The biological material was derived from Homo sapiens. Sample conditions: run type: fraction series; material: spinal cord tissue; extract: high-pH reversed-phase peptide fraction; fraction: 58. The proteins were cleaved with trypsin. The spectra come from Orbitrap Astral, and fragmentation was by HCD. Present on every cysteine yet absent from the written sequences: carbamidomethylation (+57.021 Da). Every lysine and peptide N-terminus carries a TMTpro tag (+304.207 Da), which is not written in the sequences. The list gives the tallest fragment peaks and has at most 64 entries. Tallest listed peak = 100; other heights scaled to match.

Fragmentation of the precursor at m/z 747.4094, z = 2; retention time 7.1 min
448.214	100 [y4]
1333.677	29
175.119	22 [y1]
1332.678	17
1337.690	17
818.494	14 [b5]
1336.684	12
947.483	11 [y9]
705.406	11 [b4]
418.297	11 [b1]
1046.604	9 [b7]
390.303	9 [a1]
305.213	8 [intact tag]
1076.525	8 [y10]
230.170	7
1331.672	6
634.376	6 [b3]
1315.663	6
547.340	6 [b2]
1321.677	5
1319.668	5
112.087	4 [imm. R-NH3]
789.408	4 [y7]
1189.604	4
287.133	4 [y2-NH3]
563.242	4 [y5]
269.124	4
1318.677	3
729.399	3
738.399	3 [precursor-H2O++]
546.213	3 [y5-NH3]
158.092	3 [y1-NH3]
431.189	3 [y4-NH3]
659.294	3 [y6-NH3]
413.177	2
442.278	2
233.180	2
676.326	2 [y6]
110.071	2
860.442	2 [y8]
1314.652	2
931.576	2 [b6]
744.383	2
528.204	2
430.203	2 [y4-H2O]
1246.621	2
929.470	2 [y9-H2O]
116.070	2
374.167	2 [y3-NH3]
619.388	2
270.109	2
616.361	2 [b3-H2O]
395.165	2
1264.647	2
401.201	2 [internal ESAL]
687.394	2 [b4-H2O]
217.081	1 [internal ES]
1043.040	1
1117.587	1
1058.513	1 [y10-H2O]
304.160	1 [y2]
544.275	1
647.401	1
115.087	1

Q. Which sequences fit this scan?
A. IESALLDGSER (99%)

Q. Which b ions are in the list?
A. b1, b2, b3, b4, b5, b6 and b7.

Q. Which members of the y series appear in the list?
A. y1, y2, y4, y5, y6, y7, y8, y9 and y10.